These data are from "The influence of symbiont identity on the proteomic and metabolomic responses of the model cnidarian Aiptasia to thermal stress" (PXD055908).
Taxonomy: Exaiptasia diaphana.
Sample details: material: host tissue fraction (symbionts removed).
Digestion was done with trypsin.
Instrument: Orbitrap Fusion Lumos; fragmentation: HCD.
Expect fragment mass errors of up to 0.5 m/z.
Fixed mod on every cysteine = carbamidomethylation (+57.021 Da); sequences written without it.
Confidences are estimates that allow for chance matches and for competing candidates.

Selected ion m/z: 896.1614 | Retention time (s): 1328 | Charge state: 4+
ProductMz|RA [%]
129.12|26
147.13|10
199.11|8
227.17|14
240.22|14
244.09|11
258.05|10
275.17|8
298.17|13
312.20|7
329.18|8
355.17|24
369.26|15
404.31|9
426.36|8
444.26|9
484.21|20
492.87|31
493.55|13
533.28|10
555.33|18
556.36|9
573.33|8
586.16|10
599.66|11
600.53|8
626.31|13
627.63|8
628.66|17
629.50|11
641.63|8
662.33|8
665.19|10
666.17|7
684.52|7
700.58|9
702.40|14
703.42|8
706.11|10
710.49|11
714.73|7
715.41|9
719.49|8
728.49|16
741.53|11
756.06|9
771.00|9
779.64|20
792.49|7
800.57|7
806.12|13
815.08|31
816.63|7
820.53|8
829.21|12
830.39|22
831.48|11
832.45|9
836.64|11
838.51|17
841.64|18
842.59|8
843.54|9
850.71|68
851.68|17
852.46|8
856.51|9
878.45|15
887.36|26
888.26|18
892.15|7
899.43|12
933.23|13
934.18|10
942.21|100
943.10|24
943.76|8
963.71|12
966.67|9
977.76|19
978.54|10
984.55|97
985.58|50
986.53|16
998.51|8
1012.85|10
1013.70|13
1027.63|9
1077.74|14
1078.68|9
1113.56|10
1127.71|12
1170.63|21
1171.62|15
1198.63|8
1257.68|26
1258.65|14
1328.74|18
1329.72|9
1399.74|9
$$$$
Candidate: KEGEEEKPAEATEEAAPEQEAASGEPPKEEEGAK, secure, 99%
Mods: none; Chemical formula: C148H233N39O64; Theoretical neutral mass: 3580.6177 Da; Precursor mass error: -0.3 ppm; Cleavages seen: 24 of 33; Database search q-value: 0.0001; Neutral mass: 3580.616 Da; Residues the ladder does not order: K1-E4, P8-A9, E10-A11, T12-E13, P17-E18, P27-K28, G32-A33
Assigned peaks:
129.12  y1-18
147.13  y1
240.22  b2-18
275.17  y3
298.17  b3-17
404.31  y4
444.26  b4
492.87  y9^2
533.28  y5
555.33  b5-18
573.33  b5
662.33  y6
700.58  y14^2
702.40  b6
703.42  b6 M+1
714.73  b13^2
779.64  b14^2
815.08  b15^2
830.39  b7
831.48  b7 M+1
850.71  b16^2
887.36  y8
888.26  y8 M+1
942.21  y18^2
963.71  b18^2
977.76  y19^2
984.55  y9
985.58  y9 M+1
998.51  b9
1027.63  b19^2
1077.74  y21^2
1113.56  y10
1127.71  b21^2 or b10
1170.63  y11
1171.62  y11 M+1
1198.63  b11
1257.68  y12
1258.65  y12 M+1
1328.74  y13
1329.72  y13 M+1
1399.74  y14